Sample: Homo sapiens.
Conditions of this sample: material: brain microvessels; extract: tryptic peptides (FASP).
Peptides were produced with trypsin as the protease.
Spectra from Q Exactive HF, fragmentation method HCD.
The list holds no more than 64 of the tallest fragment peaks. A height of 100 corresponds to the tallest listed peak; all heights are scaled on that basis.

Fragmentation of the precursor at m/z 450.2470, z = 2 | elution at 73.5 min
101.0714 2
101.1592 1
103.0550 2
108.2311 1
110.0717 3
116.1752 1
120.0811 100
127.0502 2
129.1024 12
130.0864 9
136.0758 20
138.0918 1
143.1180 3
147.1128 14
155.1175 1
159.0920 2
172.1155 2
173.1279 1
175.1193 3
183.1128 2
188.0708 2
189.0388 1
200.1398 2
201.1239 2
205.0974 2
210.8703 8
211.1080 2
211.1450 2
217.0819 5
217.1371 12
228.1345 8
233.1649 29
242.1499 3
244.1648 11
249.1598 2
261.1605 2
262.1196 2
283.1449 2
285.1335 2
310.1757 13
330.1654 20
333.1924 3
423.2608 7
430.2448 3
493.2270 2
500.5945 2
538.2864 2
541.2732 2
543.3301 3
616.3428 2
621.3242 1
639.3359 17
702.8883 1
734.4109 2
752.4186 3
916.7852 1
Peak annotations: immonium F at 120.0811 | y1-H2O+ at 129.1024 | y1-NH3+ at 130.0864 | immonium Y at 136.0758 | y1+ at 147.1128 | int. TD at 217.0819 | a2+ at 233.1649 | b2+ at 261.1605 | y2+ at 310.1757 | int. LTD at 330.1654 | y3+ at 423.2608 | int. TDLY at 493.2270 | y4+ at 538.2864 | y5-H2O+ at 621.3242 | y5+ at 639.3359 | y6-H2O+ at 734.4109 | y6+ at 752.4186
Best match: FLTDLYK (99%)
PTMs: none; Chemical formula: C44H66N8O12; Calculated mass: 898.4800 Da; Precursor error: -0.6 ppm; Share of listed intensity explained: 70%; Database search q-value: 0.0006; Protein match: Septin-5 (SEPTIN5, Q99719); Residues: 65-71; Taxon: Homo sapiens; Precursor neutral mass: 898.479 Da; Specificity: one end was not made by the enzyme; Order not fixed by the main ion series: none